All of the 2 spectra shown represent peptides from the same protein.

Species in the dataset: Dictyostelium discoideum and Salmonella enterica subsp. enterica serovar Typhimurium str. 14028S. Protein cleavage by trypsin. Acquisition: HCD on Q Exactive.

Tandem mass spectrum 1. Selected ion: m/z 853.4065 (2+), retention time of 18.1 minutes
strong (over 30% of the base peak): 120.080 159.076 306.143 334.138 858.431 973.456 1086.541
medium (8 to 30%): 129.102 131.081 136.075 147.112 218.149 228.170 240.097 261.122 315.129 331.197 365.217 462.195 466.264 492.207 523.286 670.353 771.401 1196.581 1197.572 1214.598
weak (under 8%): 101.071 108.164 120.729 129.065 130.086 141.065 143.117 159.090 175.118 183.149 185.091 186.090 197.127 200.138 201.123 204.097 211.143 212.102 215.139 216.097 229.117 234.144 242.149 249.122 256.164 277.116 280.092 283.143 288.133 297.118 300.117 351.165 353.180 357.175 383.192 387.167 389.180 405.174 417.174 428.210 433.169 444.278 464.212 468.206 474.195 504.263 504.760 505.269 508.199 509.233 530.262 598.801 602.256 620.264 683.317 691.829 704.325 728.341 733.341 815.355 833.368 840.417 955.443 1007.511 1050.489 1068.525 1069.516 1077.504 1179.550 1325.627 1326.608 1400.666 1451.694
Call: SAFE(+57.02)QLDSTFGTFAK
Estimated confidence: strong, 90%
Fragment ions: 101.071 (Q immonium) | 120.080 (F immonium) | 129.102 (y1-H2O) | 130.086 (y1-NH3) | 131.081 (a2) | 141.065 (b2-H2O) | 147.112 (y1) | 159.076 (b2) | 200.138 (y2-H2O) | 201.123 (y2-NH3) | 218.149 (y2) | 229.117 (int LD) | 242.149 (int QL) | 249.122 (int TF) | 288.133 (b3-H2O) | 297.118 (int E(+57.02)Q-H2O) | 306.143 (b3) | 315.129 (int E(+57.02)Q) | 334.138 (int FE(+57.02)) | 357.175 (int QLD) | 365.217 (y3) | 387.167 (int AFE(+57.02)-H2O) | 405.174 (int AFE(+57.02)) | 428.210 (int E(+57.02)QL) | 462.195 (int FE(+57.02)Q) | 464.212 (a4) | 466.264 (y4) | 474.195 (b4-H2O) | 492.207 (b4) | 523.286 (y5) | 598.801 (y11-H2O++) | 602.256 (b5-H2O) | 620.264 (b5) | 670.353 (y6) | 691.829 (y12-H2O++) | 733.341 (b6) | 771.401 (y7) | 840.417 (y8-H2O) | 858.431 (y8) | 955.443 (y9-H2O) | 973.456 (y9) | 1068.525 (y10-H2O) | 1069.516 (y10-NH3) | 1086.541 (y10) | 1196.581 (y11-H2O) | 1197.572 (y11-NH3) | 1214.598 (y11) | 1400.666 (y12)

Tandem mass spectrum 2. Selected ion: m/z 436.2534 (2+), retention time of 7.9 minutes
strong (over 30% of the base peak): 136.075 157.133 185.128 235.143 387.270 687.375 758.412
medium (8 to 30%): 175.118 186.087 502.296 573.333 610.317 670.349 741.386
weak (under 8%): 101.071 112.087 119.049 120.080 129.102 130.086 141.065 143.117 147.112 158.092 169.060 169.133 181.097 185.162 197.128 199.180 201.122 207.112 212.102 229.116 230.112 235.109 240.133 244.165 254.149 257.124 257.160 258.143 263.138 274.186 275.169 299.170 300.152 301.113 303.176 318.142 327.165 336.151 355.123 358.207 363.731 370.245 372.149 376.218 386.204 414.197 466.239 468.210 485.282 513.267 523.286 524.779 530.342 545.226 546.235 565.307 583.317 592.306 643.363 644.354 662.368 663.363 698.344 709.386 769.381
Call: IANADIVR
Estimated confidence: very strong, 99%
Fragment ions: 112.087 (R-NH3 immonium) | 157.133 (a2) | 158.092 (y1-NH3) | 175.118 (y1) | 185.128 (b2) | 186.087 (int AN) | 201.122 (int DI-CO) | 229.116 (int DI) | 257.124 (int ANA) | 257.160 (y2-NH3) | 274.186 (y2) | 299.170 (b3) | 300.152 (int ADI) | 301.113 (int NAD) | 370.245 (y3-NH3) | 372.149 (int ANAD) | 387.270 (y3) | 414.197 (int NADI) | 468.210 (b5-NH3) | 502.296 (y4) | 573.333 (y5) | 670.349 (y6-NH3) | 687.375 (y6) | 741.386 (y7-NH3) | 758.412 (y7)

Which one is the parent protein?
Large ribosomal subunit protein uL4 (rpl4, Q54Z69, Dictyostelium discoideum).

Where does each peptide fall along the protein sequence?
SAFEQLDSTFGTFAK (254-268), IANADIVR (283-290).

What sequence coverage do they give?
23 of 369 amino acid residues (6%).